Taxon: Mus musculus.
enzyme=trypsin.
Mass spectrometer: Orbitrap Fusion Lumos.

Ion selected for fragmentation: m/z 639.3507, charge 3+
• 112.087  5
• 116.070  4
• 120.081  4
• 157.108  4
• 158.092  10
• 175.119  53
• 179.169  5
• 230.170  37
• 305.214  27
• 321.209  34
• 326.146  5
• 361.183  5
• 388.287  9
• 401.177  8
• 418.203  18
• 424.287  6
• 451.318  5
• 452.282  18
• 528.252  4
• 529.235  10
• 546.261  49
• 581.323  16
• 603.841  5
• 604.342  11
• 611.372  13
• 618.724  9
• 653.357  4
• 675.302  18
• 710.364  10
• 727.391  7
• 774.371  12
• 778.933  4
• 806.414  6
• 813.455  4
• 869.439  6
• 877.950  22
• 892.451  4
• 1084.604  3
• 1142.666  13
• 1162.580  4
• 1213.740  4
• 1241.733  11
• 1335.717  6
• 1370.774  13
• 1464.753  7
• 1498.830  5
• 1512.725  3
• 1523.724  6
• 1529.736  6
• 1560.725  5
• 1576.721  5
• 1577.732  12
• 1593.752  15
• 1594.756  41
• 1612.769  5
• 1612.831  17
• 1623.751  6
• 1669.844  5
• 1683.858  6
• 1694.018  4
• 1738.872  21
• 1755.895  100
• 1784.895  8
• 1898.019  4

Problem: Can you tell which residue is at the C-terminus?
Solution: Arginine, symbol R.

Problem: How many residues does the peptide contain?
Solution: 11 residues long.

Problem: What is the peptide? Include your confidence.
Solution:
* (tmtpro)-FEEK(tmtpro)VEQGGER, probability 0.99

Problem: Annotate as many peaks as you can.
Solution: y1 +R = 175.119, y3 +GE = 361.183, y4 +G = 418.203, y5 +Q = 546.261, y6 +E = 675.302, y7 +V = 774.371, y8++ +K(tmtpro) = 603.841, y9 +E = 1335.717, y10 +E = 1464.753, b1 +(tmtpro)-F = 452.282, b2 +E = 581.323, b3 +E = 710.364, b4 +K(tmtpro) = 1142.666, b5 +V = 1241.733, b6 +E = 1370.774, b7 +Q = 1498.830, y1-H2O = 157.108, y1-NH3 = 158.092, y4-NH3 = 401.177, y5-H2O = 528.252, y5-NH3 = 529.235, a1 = 424.287, a5 = 1213.740, immonium R-NH3 = 112.087, immonium F = 120.081, intact tag = 305.214